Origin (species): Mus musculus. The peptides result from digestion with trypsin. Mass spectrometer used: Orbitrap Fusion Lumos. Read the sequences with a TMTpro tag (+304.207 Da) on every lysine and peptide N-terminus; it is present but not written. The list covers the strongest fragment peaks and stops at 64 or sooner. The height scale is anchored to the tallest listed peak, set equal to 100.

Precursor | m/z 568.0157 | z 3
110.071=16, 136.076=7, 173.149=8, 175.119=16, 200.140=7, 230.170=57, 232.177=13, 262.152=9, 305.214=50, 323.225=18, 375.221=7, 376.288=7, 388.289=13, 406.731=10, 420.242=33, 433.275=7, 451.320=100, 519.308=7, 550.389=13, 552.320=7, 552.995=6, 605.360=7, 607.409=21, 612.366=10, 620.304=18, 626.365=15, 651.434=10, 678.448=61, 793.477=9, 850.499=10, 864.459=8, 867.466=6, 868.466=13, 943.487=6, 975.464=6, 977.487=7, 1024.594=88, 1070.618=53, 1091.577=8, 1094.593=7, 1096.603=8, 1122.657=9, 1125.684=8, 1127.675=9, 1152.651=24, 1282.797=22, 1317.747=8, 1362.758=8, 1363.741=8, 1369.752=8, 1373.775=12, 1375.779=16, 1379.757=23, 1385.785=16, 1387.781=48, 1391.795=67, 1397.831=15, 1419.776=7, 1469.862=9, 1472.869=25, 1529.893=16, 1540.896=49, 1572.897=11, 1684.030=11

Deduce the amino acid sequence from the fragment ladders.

The precursor ion (m/z 568.0157, charge 3+) has a neutral mass of 1701.025 Da.

y fragments, read from the C-terminus, starting with one water and one proton (19.018):
y1 451.320: +432.302 = K(+304.21)
y2 550.389: +99.069 = V
y3 607.409: +57.020 = G
y4 678.448: +71.039 = A
y5 793.477: +115.029 = D
y6 850.499: +57.022 = G
y7 1282.797: +432.298 = K(+304.21)
Interval from the last y ion to the full peptide (MH+): 419.24 = D with the terminal +304.21

From a start of one proton (1.007), the b ions read from the N-terminal end:
b1 420.242: +419.235 = D with the terminal +304.21
b? 1024.594: +604.352 = residues not identified by this step
b? 1152.651: +128.057 = tentatively Q, or A + G, order unknown
What is left from the last b ion to MH+ less water: 531.37 = tentatively K(+304.21) + V, order unknown

Peptide match DKGDAGVK; calc. mass 1701.024 Da.

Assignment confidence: 0.99
Peak identities:
cleaved tag 305.214
b1 420.242
y1 451.320
y2 550.389
internal-KGD 605.360
y3 607.409
b7^2+ 626.365
y4 678.448
y5 793.477
y6 850.499
b4 1024.594
b6 1152.651
y7 1282.797